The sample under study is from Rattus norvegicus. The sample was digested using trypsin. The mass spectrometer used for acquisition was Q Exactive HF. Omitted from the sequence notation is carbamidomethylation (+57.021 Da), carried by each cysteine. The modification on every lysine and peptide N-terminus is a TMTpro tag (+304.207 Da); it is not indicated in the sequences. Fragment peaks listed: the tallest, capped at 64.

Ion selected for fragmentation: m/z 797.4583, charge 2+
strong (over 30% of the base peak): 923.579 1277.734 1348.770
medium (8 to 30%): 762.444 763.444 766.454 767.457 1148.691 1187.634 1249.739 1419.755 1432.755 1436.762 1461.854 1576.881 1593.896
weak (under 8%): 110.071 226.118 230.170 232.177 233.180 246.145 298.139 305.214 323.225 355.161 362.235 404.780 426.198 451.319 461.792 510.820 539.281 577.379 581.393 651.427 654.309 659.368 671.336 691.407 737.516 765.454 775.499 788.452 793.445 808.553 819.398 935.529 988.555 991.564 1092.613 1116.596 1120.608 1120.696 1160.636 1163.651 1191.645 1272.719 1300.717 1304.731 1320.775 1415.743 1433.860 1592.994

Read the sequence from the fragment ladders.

Charge 2+ and m/z 797.4583 put the neutral mass of the precursor at 1592.902 Da.

b ions, from the N-terminus, starting at a proton (1.007):
b1 737.516: +736.509 = K(+304.21) with the terminal +304.21
b2 808.553: +71.037 = A
b3 923.579: +115.026 = D
b5 1148.691: +225.112 = a gap that fits P + Q (order open)
b6 1277.734: +129.043 = E
b7 1348.770: +71.036 = A
b8 1461.854: +113.084 = L/I
The last b ion falls 114.04 short of MH+ minus water, which corresponds to N

Result: KAD[225.112]EALN, incomplete where a mass is shown. Read L as L or I.

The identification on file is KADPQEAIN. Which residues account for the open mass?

Gap 225.112 -> PQ (225.111)
The whole peptide comes to 1592.902 Da, against 1592.902 measured.

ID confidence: 99%
What each peak is: {"226.118": "int(PQ)", "246.145": "y2+", "305.214": "intact tag", "355.161": "int(PQE)", "426.198": "int(PQEA)", "510.820": "b4++", "539.281": "int(PQEAI)", "654.309": "y6-NH3+", "671.336": "y6+", "737.516": "b1+", "788.452": "precursor-H2O++", "808.553": "b2+", "923.579": "b3+", "1120.696": "a5+", "1148.691": "b5+", "1249.739": "a6+", "1277.734": "b6+", "1320.775": "a7+", "1348.770": "b7+", "1433.860": "a8+", "1461.854": "b8+"}